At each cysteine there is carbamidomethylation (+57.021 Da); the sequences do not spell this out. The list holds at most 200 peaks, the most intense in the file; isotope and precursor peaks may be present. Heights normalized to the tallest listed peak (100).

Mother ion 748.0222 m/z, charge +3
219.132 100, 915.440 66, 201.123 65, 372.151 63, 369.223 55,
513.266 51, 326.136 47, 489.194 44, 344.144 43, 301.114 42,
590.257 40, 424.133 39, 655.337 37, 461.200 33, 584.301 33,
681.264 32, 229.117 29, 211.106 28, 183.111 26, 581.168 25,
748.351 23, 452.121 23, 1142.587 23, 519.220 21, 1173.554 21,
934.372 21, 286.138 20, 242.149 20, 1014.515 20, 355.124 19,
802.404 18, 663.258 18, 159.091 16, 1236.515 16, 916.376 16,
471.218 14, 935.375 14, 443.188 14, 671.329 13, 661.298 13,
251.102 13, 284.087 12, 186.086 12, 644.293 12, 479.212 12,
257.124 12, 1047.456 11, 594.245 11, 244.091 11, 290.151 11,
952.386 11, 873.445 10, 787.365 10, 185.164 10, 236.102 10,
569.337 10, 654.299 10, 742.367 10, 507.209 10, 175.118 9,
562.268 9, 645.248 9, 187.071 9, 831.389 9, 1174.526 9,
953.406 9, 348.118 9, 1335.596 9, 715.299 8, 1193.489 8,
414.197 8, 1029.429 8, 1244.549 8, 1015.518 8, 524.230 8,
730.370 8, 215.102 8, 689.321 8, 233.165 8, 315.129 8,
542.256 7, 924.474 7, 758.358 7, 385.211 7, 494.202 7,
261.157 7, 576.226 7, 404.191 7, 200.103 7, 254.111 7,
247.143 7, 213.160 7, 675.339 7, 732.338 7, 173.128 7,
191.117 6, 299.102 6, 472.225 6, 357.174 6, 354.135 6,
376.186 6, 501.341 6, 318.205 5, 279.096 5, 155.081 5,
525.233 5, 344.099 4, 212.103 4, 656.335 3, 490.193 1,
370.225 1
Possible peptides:
#1 EVDYSSPSSLQAAFAGQDAVIS (90%)
Modifications: none
Molecular formula: C97H148N24O37
Calculated monoisotopic mass: 2241.0437 Da
Precursor mass error: +0.5 ppm
Intensity explained: 44%
Protein: NmrA-like domain-containing protein (SMACR_07474, A0A8S8ZJ84)
Position in protein: 56-77
Measured neutral mass: 2241.045 Da
Order not shown by the fragments: E1-V2, P7-S9, L10-A13, F14-A19, I21-S22
Identified fragments: 201.123 a(2) | 211.106 b(2)-H2O | 219.132 y(2) | 229.117 b(2) | 257.124 int AGQ | 286.138 int DAV | 290.151 int AAF | 301.114 int GQD | 315.129 int QDA | 318.205 y(3) | 326.136 b(3)-H2O | 344.144 b(3) | 372.151 int AGQD | 404.191 int FAGQ | 414.197 int QDAV | 479.212 a(4) | 489.194 b(4)-H2O | 490.193 b(4)-H2O M+1 | 507.209 b(4) | 513.266 int PSSLQ | 576.226 b(5)-H2O | 584.301 int PSSLQA | 594.245 b(5) | 663.258 b(6)-H2O | 671.329 y(7)-H2O | 681.264 b(6) | 742.367 y(8)-H2O | 934.372 b(9)-H2O | 935.375 b(9)-H2O M+1 | 952.386 b(9) | 1047.456 b(10)-H2O | 1335.596 b(13)

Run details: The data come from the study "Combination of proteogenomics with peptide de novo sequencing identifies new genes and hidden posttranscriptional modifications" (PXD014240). organism=Sordaria macrospora. Enzymatic digestion was performed using trypsin.